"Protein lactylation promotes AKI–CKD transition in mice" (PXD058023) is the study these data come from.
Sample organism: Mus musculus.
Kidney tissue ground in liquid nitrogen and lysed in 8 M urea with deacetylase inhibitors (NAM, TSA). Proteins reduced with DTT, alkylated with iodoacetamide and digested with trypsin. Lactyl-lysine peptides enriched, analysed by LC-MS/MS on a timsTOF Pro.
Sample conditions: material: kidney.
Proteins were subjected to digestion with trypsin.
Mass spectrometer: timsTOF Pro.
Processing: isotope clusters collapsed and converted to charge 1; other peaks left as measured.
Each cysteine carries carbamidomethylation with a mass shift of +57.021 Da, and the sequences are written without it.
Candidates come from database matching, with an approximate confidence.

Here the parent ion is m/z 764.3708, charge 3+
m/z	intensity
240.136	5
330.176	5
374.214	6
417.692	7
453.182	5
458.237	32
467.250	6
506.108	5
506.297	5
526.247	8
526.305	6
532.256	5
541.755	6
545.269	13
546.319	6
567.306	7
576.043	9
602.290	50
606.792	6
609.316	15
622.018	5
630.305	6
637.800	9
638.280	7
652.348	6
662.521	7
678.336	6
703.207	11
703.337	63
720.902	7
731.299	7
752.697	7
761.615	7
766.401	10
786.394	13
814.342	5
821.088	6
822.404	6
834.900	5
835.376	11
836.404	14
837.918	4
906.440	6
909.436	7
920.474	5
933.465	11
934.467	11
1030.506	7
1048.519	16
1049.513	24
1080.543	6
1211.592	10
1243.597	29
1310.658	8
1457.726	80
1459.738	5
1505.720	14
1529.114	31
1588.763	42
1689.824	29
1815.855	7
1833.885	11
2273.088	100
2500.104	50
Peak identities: y4 (458.237), y5 +S (545.269), y6 +G (602.290), y7 +T (703.337), y8++ +M (417.692), y9 +K[hydroxyisobutyryl] (1048.519), y10 +Y (1211.592), y12 +FF (1505.720), b6 (786.394), b7 +F (933.465), b8 +F (1080.543), b9 +Y (1243.597), b10 +K[hydroxyisobutyryl] (1457.726), b11 +M (1588.763), b12 +T (1689.824), b14 +GS (1833.885), y9-H2O (1030.506), b2-NH3 (240.136), b8-NH3++ (532.256), b12-H2O++ (836.404), b14-H2O (1815.855), b7 isotope (934.467)
Leading candidate: KQQCLQFFYK[hydroxyisobutyryl]MTGSPADR
Match probability: 0.90
Chemical formula: C101H155N27O30S2 | Monoisotopic mass: 2290.0875 Da | Precursor error: +1.4 ppm | Share of listed intensity explained: 51% | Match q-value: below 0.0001 | Species: Mus musculus